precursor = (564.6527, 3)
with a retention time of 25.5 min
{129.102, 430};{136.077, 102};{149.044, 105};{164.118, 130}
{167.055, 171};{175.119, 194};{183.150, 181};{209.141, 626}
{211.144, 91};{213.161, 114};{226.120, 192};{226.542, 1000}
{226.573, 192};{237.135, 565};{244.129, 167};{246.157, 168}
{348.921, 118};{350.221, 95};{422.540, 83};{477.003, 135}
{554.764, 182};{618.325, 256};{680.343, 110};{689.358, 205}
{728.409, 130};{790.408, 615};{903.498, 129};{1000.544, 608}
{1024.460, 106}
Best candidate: HVLVDKPITATAAEAR
Certainty: 0.99
PTMs: none
Chemical formula: C74H126N22O23
Share of listed intensity explained: 58%
Bonds covered: 9 of 15
Protein: NAD-binding protein (FOMPIDRAFT_99835, S8FX14)
Location: 101-116
Observed mass: 1690.936 Da
Labelled peaks:
  175.119 y1
  246.157 y2
  618.325 y6
  689.358 y7
  790.408 y8
  903.498 y9
  1000.544 y10
  728.409 y14²⁺
  237.135 b2
  350.221 b3
  209.141 a2
  183.150 internal PI-CO
  211.144 internal PI
  213.161 internal VL
  244.129 internal DK

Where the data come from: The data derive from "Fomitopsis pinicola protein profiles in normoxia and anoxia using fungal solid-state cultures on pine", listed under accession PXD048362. The sample was taken from Fomitopsis pinicola. The proteins underwent trypsin digestion. Acquired on Orbitrap Exploris 480.